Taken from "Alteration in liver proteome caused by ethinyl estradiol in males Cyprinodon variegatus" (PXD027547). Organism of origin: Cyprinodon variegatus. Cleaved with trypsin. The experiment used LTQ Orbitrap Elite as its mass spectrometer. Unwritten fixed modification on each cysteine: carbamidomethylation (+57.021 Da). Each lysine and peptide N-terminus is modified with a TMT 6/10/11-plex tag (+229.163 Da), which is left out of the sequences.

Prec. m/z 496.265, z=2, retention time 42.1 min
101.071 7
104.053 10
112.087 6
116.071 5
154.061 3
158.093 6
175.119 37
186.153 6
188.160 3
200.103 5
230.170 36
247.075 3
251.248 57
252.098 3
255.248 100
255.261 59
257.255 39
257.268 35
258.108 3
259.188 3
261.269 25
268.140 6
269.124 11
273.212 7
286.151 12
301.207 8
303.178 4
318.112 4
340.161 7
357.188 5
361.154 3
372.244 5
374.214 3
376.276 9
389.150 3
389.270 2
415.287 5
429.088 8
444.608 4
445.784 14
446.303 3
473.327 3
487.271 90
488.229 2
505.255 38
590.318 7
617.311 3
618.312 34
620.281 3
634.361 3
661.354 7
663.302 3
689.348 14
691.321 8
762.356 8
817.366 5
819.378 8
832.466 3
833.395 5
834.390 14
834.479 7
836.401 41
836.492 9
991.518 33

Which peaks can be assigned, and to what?
b3	487.271
y4	505.255
y1	175.119
cleaved tag	230.170
b4	618.312
prec	991.518
b5	689.348
y2-17	286.151
immonium M	104.053
y6	691.321
b1	301.207
immonium Q	101.071
a5	661.354
a4	590.318
a1	273.212
y1-17	158.093
immonium R-17	112.087
b2	372.244
y3-17	357.188
y2	303.178
internal ADM	318.112
internal ADMA	389.150
y5	620.281
y3	374.214
y4-17	488.229

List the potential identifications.
AADMAQR
Assignment confidence: confident

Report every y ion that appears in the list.
y1, y2, y3, y4, y5 and y6.

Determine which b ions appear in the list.
b1, b2, b3, b4 and b5.